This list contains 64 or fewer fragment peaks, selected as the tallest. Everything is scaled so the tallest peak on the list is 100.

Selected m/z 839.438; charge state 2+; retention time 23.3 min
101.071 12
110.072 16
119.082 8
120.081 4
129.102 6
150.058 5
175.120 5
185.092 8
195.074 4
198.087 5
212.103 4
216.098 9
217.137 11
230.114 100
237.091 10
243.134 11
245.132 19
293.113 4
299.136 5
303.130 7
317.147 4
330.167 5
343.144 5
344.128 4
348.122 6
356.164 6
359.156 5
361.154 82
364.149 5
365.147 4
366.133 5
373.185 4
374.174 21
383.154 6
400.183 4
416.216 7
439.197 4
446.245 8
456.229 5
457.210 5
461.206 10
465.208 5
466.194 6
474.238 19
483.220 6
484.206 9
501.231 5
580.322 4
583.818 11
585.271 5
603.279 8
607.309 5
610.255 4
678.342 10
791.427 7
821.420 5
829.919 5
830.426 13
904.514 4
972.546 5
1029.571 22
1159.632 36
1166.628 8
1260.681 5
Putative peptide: QSTTTPSALIANATSSK (99%)
Modified residues: none
Chemical formula: C69H120N20O28
Share of listed intensity explained: 20%
Protein: Putative proline--tRNA ligase YHR020W (YHR020W, P38708)
Observed mass: 1676.861 Da
Cleavage: one end was not made by the enzyme
Order not shown by the fragments: Q1-S2, P6-A8, N12-K17
Fragment ions: {"607.309": "y6", "678.342": "y7", "791.427": "y8", "904.514": "y9", "1159.632": "y12", "580.322": "y12²⁺", "1260.681": "y13", "216.098": "b2", "317.147": "b3", "129.102": "y1-H2O", "198.087": "b2-H2O", "299.136": "b3-H2O", "400.183": "b4-H2O", "501.231": "b5-H2O", "101.071": "a1", "830.426": "precursor-H2O²⁺"}

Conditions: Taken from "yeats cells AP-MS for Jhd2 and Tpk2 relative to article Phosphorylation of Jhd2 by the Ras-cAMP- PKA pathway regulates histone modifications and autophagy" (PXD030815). Material from Saccharomyces cerevisiae was analysed. Sample conditions: material: affinity-purified protein complexes from cell lysate; medium: YPD rich medium; time: grown to OD600 1.0; extract: anti-FLAG or IgG bead affinity purification, on-bead trypsin digest. Proteins were proteolysed with trypsin. MS2 spectra: HCD, acquired on Q Exactive HF.